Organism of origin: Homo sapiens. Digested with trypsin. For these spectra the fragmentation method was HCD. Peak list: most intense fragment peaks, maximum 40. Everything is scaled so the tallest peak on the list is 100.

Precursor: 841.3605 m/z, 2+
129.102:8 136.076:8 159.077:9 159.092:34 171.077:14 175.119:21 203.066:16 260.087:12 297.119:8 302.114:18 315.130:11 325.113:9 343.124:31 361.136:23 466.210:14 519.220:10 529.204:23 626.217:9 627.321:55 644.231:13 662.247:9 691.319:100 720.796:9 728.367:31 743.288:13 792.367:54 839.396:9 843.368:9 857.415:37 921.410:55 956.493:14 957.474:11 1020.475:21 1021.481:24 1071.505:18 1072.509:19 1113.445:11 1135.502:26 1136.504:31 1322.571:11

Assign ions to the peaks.
y1 +R at 175.119, y4 +GSM[Oxidation] at 466.210, y6 +PQ at 691.319, y7 +T at 792.367, y8 +E at 921.410, y9 +V at 1020.475, y10 +D at 1135.502, b2 +SD at 203.066, b3 +G at 260.087, b4 +T at 361.136, b6 +WD at 662.247, y6-CH4SO at 627.321, y7-CH4SO at 728.367, y8-CH4SO at 857.415, y10-CH4SO at 1071.505, b4-H2O at 343.124, b5-H2O at 529.204, b6-H2O at 644.231, GT internal at 159.077, WD internal at 302.114, imm W at 159.092, y9 iso1 at 1021.481, y10-CH4SO iso1 at 1072.509, y10 iso1 at 1136.504

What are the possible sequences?
SDGTWDVETPQGSM[Oxidation]R (secure)